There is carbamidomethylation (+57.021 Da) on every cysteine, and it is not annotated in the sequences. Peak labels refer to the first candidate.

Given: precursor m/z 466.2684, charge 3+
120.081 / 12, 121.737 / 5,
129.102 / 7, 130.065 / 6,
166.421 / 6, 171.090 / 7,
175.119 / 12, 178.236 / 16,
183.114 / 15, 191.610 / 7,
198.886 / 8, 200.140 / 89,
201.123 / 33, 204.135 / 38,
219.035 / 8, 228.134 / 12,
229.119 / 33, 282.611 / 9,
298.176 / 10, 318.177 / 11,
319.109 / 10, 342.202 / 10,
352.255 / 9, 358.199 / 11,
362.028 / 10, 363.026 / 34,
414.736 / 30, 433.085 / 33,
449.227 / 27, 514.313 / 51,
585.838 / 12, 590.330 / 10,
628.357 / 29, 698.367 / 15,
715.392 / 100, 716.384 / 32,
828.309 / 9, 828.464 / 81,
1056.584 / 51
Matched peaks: [(175.119, "y1 +R"), (514.313, "y4 +PNK"), (628.357, "y5 +N"), (715.392, "y6 +S"), (358.199, "y6²⁺"), (828.464, "y7 +L"), (414.736, "y7²⁺"), (1056.584, "y9 +DI"), (228.134, "b2 +NL"), (698.367, "y6-NH3"), (200.140, "a2"), (183.114, "LS-H2O internal"), (201.123, "LS internal"), (229.119, "LD internal"), (342.202, "LLD internal")]
Putative peptide: NLLDILSNPNKR
ID confidence: high, 99%
Calculated mass: 1395.7834 Da; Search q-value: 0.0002; Order taken from the database: N1-L2, D4-I5, P9-K11

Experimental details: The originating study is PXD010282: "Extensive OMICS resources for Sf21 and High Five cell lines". The study's record names Spodoptera frugiperda and Trichoplusia ni. Sample conditions: strain: High Five; material: cells; extract: tryptic peptides, high pH reversed-phase prefractionated; method: MaxQuant Andromeda peak list, HCD FTMS. Proteins were cut into peptides with trypsin. Peaks come from MaxQuant's processed lists, in which most multiply charged fragments are given as 1+.